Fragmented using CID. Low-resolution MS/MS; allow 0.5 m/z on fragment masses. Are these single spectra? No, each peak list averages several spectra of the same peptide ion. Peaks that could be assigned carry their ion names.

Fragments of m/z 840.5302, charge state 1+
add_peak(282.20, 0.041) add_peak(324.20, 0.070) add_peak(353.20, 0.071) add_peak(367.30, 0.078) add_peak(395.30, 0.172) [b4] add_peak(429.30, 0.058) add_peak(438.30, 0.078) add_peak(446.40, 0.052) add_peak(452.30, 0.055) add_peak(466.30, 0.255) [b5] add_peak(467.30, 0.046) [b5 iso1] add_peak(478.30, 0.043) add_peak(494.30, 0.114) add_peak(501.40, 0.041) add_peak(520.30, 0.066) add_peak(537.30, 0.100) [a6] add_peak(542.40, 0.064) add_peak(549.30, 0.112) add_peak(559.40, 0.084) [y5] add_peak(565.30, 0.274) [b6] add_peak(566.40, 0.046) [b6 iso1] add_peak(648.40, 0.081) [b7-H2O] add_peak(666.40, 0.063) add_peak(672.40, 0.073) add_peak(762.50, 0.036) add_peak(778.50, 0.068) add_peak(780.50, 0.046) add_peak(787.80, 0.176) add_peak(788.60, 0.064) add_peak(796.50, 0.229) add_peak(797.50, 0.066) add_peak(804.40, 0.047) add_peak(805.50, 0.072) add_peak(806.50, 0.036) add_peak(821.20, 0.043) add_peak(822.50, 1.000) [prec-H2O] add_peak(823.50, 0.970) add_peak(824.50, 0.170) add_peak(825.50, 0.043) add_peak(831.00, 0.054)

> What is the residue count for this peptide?
It has 8 residues.

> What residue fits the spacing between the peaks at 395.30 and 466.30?
The gap comes to 71.00. The residue that fits is alanine (A), residue mass 71.04.

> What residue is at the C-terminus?
R, arginine.

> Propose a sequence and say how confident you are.
1. APIIAVTR (prob. 0.99)